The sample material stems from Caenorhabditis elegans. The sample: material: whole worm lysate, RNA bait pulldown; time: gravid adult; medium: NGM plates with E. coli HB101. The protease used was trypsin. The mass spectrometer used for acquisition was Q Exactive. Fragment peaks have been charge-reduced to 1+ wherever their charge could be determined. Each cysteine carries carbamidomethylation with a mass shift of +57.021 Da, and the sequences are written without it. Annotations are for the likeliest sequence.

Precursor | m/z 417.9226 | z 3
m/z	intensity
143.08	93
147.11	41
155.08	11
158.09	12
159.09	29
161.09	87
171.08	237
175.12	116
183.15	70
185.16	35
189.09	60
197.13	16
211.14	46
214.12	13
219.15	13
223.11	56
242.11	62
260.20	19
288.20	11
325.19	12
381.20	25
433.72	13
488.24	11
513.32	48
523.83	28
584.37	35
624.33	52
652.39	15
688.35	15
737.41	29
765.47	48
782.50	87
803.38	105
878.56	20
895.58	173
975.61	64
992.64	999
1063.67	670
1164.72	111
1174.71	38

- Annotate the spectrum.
  y1 +R = 175.12 | y4 +PIQ = 513.32 | y6 +IR = 782.50 | y7 +L = 895.58 | y8 +P = 992.64 | y9 +A = 1063.67 | y10 +T = 1164.72 | b2 +ST = 189.09 | y1-17 = 158.09 | y5-17 = 652.39 | y6-17 = 765.47 | y7-17 = 878.56 | y8-17 = 975.61 | y9-17^2+ = 523.83 | b2-18 = 171.08 | b3-18 = 242.11 | a2 = 161.09 | int. PL-28 = 183.15 | int. PL = 211.14

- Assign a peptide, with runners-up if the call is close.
  STAPLIRPIQR
Match probability: 99%

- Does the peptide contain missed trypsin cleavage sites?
  Count: 0.

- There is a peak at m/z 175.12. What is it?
  Ion y1 is the peak at m/z 175.12: the last residue (R), charge 1+.

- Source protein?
  Methylcrotonoyl-CoA carboxylase subunit alpha, mitochondrial (mccc-1, O45430), residues 11 to 21.

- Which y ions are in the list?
  y1, y4, y6, y7, y8, y9 and y10.